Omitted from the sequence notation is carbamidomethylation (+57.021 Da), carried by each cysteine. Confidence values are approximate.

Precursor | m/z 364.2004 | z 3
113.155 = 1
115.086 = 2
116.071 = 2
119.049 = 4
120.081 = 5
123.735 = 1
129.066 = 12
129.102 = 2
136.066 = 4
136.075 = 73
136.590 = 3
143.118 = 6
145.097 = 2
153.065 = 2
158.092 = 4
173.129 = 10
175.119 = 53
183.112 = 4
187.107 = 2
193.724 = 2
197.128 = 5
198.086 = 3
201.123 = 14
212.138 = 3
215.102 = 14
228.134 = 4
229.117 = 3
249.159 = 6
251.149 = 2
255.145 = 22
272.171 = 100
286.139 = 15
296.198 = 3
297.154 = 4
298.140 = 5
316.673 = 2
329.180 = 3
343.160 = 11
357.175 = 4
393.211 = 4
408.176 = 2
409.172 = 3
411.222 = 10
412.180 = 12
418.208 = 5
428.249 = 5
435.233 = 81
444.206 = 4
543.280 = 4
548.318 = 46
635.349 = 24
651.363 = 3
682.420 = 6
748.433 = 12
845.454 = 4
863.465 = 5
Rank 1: GAVDLSLYPR - 99%
Chemical formula: C49H79N13O15 | Calculated mass: 1089.5819 Da | Precursor mass error: -2.3 ppm | Bond coverage: 8 of 9 | Protein: Menin (MEN1, O00255) | Position in protein: 99-108 | Measured neutral mass: 1089.579 Da
Identified fragments:
| m/z | ion |
|---|---|
| 175.119 | y1 |
| 272.171 | y2 |
| 136.590 | y2 2+ |
| 435.233 | y3 |
| 548.318 | y4 |
| 635.349 | y5 |
| 748.433 | y6 |
| 863.465 | y7 |
| 129.066 | b2 |
| 228.134 | b3 |
| 343.160 | b4 |
| 543.280 | b6 |
| 158.092 | y1-NH3 |
| 255.145 | y2-NH3 |
| 418.208 | y3-NH3 |
| 845.454 | y7-H2O |
| 173.129 | internal LS-CO |
| 183.112 | internal LS-H2O |
| 187.107 | internal VD-CO |
| 201.123 | internal LS |
| 215.102 | internal VD |
| 229.117 | internal DL |
| 286.139 | internal AVD |
| 136.075 | imm Y |

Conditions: Material from Homo sapiens was analysed. The digestion used trypsin. Fragmentation = HCD.